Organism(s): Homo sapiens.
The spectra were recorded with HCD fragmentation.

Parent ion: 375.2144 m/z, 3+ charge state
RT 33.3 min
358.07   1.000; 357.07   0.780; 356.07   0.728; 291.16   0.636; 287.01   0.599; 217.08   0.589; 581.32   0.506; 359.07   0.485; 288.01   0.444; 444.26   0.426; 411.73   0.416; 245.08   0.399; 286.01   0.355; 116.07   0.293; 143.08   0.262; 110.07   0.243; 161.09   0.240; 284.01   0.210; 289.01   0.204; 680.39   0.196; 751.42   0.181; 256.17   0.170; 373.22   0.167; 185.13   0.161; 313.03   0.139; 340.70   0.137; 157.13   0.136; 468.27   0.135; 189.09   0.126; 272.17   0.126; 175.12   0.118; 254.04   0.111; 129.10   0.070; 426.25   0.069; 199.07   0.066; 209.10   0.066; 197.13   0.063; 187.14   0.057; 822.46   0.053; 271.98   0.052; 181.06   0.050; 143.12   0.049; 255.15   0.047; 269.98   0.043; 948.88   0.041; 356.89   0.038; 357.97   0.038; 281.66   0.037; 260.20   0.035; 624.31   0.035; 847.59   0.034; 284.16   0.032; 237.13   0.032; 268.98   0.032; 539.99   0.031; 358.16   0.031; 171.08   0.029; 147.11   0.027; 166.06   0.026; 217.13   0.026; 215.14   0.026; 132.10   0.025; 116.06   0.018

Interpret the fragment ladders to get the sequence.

Neutral mass 1122.621 Da (precursor m/z 375.2144, 3+).

From the C-terminus, the y series, with water plus one proton (19.018) as its origin:
y1 175.12: +156.10 = R
y2 272.17: +97.05 = P
y3 373.22: +101.05 = T
y4 444.26: +71.04 = A
y5 581.32: +137.06 = H
y6 680.39: +99.07 = V
y8 822.46: +142.07 = maybe A + A
Remaining mass between the last y ion and MH+: 301.17 = unidentified residues

What the steps support is (301.17 Da)(142.07 Da)VHATPR; they leave the rest open.

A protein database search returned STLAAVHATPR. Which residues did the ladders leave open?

- STL: calculated 301.164, observed 301.17
- AA: calculated 142.074, observed 142.07
The peptide's calculated mass is 1122.615 Da.

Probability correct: 0.99
Explained peaks:
- 110.07: imm H
- 161.09: a2
- 171.08: b2-H2O
- 175.12: y1
- 189.09: b2
- 255.15: y2-NH3
- 256.17: internal-LAA
- 272.17: y2
- 284.16: b3-H2O
- 291.16: y5(2+)
- 373.22: y3
- 411.73: y8(2+)
- 426.25: y4-H2O
- 444.26: y4
- 468.27: y9(2+)
- 581.32: y5
- 680.39: y6
- 822.46: y8